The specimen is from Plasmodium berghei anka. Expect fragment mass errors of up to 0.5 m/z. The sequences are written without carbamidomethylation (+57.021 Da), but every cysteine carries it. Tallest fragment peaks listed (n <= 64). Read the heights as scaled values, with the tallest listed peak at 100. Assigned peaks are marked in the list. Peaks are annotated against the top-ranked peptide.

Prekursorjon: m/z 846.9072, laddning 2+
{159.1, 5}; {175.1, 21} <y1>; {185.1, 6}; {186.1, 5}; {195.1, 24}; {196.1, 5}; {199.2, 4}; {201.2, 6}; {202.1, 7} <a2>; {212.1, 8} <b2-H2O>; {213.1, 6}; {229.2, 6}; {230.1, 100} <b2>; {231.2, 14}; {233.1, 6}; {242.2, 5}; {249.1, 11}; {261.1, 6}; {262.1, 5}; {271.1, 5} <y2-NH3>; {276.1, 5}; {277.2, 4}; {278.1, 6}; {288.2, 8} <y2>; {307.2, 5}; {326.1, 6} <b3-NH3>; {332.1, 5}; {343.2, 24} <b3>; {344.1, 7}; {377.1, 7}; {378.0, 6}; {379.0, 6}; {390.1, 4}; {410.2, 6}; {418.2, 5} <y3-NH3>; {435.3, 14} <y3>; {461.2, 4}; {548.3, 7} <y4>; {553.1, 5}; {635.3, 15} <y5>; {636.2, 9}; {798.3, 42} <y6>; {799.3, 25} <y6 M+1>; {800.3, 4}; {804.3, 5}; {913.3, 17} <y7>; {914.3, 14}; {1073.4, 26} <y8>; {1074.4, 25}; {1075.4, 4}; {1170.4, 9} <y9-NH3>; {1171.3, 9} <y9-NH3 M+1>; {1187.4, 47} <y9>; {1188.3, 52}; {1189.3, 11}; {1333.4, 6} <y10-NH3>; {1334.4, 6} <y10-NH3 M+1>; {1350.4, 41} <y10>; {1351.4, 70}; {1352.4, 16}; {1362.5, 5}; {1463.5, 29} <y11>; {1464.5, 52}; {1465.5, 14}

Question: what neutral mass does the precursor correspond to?
A neutral mass of 1691.800 Da follows from (m/z − 1.00728) × 2.

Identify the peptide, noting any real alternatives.
TQLYNCDYSLFLR [99%]

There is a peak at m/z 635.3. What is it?
m/z 635.3, ion y5, the last 5 residues (SLFLR), charge 1+.